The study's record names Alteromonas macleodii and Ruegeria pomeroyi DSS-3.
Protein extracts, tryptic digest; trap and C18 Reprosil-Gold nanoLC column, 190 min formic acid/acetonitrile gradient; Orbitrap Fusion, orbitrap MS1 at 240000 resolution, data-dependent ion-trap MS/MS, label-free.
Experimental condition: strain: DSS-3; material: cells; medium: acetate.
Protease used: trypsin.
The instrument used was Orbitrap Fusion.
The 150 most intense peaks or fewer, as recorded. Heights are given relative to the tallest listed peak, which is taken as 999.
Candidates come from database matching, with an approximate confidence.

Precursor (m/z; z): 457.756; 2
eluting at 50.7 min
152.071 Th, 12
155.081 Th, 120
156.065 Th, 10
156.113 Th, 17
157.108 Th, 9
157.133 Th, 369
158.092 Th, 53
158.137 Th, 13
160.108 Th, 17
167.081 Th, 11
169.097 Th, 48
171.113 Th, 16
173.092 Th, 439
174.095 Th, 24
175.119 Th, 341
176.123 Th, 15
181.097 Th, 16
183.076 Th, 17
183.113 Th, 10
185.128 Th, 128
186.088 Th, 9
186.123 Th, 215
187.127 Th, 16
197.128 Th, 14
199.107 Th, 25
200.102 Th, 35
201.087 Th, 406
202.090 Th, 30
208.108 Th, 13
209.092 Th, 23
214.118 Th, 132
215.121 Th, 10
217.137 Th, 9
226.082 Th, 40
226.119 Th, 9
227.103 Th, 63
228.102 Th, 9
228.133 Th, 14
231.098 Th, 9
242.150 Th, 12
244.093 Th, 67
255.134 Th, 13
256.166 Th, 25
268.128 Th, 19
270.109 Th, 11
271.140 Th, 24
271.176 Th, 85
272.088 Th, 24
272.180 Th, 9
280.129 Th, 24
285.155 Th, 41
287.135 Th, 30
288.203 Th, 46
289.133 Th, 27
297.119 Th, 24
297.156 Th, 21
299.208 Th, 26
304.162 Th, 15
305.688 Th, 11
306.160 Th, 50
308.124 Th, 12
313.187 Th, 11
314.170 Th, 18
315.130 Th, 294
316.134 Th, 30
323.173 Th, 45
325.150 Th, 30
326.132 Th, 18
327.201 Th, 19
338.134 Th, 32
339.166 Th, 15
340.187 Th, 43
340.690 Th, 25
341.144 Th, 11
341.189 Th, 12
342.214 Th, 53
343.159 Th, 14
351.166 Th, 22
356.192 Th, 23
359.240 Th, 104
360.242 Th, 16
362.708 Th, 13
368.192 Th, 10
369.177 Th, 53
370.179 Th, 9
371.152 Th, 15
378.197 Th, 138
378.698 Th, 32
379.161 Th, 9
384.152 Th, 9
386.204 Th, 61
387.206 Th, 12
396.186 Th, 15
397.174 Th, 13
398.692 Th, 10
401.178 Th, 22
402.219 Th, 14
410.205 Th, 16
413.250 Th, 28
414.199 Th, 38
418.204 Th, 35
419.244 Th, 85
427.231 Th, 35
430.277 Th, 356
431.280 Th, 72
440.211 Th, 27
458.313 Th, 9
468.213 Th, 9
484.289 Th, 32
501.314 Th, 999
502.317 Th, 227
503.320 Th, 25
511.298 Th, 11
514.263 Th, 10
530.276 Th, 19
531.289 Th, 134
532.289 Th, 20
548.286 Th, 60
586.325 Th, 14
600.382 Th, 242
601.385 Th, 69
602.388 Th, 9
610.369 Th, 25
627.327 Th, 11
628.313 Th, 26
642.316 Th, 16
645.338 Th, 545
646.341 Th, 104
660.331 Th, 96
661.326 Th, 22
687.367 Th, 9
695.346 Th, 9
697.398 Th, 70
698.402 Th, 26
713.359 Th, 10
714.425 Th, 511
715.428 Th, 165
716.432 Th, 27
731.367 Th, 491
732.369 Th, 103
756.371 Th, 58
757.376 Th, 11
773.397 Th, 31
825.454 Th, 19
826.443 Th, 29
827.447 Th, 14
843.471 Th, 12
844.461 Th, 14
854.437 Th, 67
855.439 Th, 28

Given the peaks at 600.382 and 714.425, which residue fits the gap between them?
The gap is 114.043, which matches asparagine (N), residue mass 114.043.

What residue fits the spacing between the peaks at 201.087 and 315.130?
A residue mass of 114.043, that of asparagine (N), matches the observed gap of 114.043.

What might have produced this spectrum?
AENVAAAIR [0.99]

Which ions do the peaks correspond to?
175.119 = y(1) | 288.203 = y(2) | 359.240 = y(3) | 430.277 = y(4) | 501.314 = y(5) | 600.382 = y(6) | 714.425 = y(7) | 843.471 = y(8) | 201.087 = b(2) | 315.130 = b(3) | 414.199 = b(4) | 157.108 = y(1)-H2O | 158.092 = y(1)-NH3 | 271.176 = y(2)-NH3 | 342.214 = y(3)-NH3 | 413.250 = y(4)-NH3 | 484.289 = y(5)-NH3 | 697.398 = y(7)-NH3 | 825.454 = y(8)-H2O | 826.443 = y(8)-NH3 | 183.076 = b(2)-H2O | 297.119 = b(3)-H2O | 396.186 = b(4)-H2O | 397.174 = b(4)-NH3 | 468.213 = b(5)-NH3 | 173.092 = a(2) | 287.135 = a(3) | 386.204 = a(4) | 157.133 = internal-AI-CO | 171.113 = internal-VA | 185.128 = internal-AI | 186.123 = internal-NV-CO | 214.118 = internal-NV | 226.082 = internal-EN-H2O | 242.150 = internal-VAA | 244.093 = internal-EN | 256.166 = internal-AAI | 285.155 = internal-NVA | 313.187 = internal-VAAA | 325.150 = internal-ENV-H2O | 327.201 = internal-AAAI | 343.159 = internal-ENV | 356.192 = internal-NVAA | 158.137 = internal-AI-CO isotope | 174.095 = a(2) isotope | 176.123 = y(1) isotope | 187.127 = internal-NV-CO isotope | 202.090 = b(2) isotope | 215.121 = internal-NV isotope | 272.180 = y(2)-NH3 isotope | 316.134 = b(3) isotope | 360.242 = y(3) isotope | 387.206 = a(4) isotope | 431.280 = y(4) isotope | 502.317 = y(5) isotope | 503.320 = y(5) 2nd isotope | 601.385 = y(6) isotope | 602.388 = y(6) 2nd isotope | 698.402 = y(7)-NH3 isotope | 715.428 = y(7) isotope | 716.432 = y(7) 2nd isotope | 827.447 = y(8)-NH3 isotope
Likely also present: AAQPELMR [z=2] - 271.140 = b(3) | 306.160 = y(2) | 368.192 = b(4) | 419.244 = y(3) | 548.286 = y(4) | 645.338 = y(5) | 773.397 = y(6)